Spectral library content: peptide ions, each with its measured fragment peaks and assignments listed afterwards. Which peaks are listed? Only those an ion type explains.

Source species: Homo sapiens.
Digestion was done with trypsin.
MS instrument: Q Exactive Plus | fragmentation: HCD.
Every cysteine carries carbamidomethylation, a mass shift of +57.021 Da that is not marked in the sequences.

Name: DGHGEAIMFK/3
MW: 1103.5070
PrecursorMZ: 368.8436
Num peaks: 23
120.081 85 immonium F
129.103 100 y_1-18
130.087 60 y_1-17
147.113 91 y_1
167.093 6 internal-GH-28
195.089 14 internal-GH
251.122 48 internal-MF-28
276.170 8 y_2-18
277.158 5 y_2-17
279.116 11 internal-MF
292.104 11 b_3-18
294.182 68 y_2
310.115 28 b_3
367.136 19 b_4
395.165 5 internal-HGEA
425.222 46 y_3
468.184 11 a_5
478.169 10 b_5-18
496.180 45 b_5
538.308 5 y_4
539.222 12 a_6
549.205 17 b_6-18
567.216 45 b_6
ID confidence: 0.99

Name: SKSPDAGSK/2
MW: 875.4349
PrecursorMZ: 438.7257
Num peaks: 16
129.103 100 y_1-18
130.087 4 y_1-17
147.113 5 y_1
198.124 5 b_2-18
199.108 3 b_2-17
216.135 10 b_2
285.135 2 b_6-17^2
286.142 2 b_3-17
344.194 2 y_4-18
345.177 3 y_4-17
386.697 4 y_8-17^2
395.209 6 y_8^2
430.210 2 p-17^2
515.248 2 b_5
643.305 9 b_7
661.316 57 y_7
ID confidence: 0.99

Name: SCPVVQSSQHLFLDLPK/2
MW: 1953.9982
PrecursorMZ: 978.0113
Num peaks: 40
120.081 6 immonium F
129.103 25 y_1-18
130.087 6 y_1-17
147.113 18 y_1
169.134 55 internal-PV-28
197.129 48 internal-PV
220.076 11 a_2
226.155 19 y_2-18
228.135 6 internal-VQ
244.166 100 y_2
248.070 65 b_2
296.197 29 internal-PVV
345.123 15 b_3
357.159 6 internal-CPV
357.250 26 y_3
416.197 14 a_4
424.257 13 internal-PVVQ
426.181 8 b_4-18
444.192 33 b_4
472.278 11 y_4
515.268 4 a_5
525.249 6 b_5-18
543.260 11 b_5
585.363 9 y_5
698.376 5 y_12-17^2
732.432 15 y_6
756.418 11 y_13^2
845.520 8 y_7
845.969 4 y_15-17^2
854.477 28 y_15^2
982.575 9 y_8
1197.666 10 y_10
1223.590 6 b_11
1284.697 23 y_11
1395.735 13 y_12-17
1412.756 18 y_12
1511.825 18 y_13
1598.771 9 b_14
1707.946 9 y_15
1711.854 6 b_15
ID confidence: 0.99